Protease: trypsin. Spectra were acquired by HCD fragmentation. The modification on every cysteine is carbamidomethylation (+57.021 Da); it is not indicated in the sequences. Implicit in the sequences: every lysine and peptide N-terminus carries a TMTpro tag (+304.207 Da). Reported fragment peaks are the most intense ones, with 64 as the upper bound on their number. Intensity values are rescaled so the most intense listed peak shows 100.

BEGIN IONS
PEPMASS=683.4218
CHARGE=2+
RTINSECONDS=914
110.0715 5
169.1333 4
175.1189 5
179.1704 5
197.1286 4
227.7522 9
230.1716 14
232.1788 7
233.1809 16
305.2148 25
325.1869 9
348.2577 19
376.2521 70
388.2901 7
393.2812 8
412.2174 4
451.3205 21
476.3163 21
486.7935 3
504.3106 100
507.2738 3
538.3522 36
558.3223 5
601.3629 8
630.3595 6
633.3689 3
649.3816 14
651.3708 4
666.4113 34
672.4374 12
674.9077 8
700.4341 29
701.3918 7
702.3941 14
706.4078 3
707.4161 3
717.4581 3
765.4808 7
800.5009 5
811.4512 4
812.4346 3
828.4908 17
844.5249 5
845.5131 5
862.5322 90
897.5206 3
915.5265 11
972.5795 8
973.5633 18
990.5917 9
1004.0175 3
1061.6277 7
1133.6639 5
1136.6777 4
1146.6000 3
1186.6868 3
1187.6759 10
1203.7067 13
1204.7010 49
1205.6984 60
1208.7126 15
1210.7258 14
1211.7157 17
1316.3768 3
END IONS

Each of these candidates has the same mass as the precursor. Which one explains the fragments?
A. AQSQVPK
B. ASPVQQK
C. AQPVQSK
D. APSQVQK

AQPVQSK, labeled C. Matches among the b and y ions: 6 for A, 4 for B, 12 for C and 4 for D.

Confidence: almost certain
Peaks accounted for: 504.3106 is b2, 862.5322 is y5, 376.2521 is b1, 538.3522 is y2, 666.4113 is y3, 700.4341 is b4, 305.2148 is whole tag, 476.3163 is a2, 451.3205 is y1, 348.2577 is a1, 973.5633 is y6-NH3, 828.4908 is b5, 649.3816 is y3-NH3, 672.4374 is a4, 915.5265 is b6, 325.1869 is internal-QPV, 990.5917 is y6, 601.3629 is b3, 674.9077 is precursor-NH3++, 972.5795 is y6-H2O, 765.4808 is y4, 844.5249 is y5-H2O, 800.5009 is a5, 845.5131 is y5-NH3, 197.1286 is internal-PV, 412.2174 is internal-PVQS, 169.1333 is internal-PV-CO, 897.5206 is b6-H2O, 486.7935 is y6-H2O++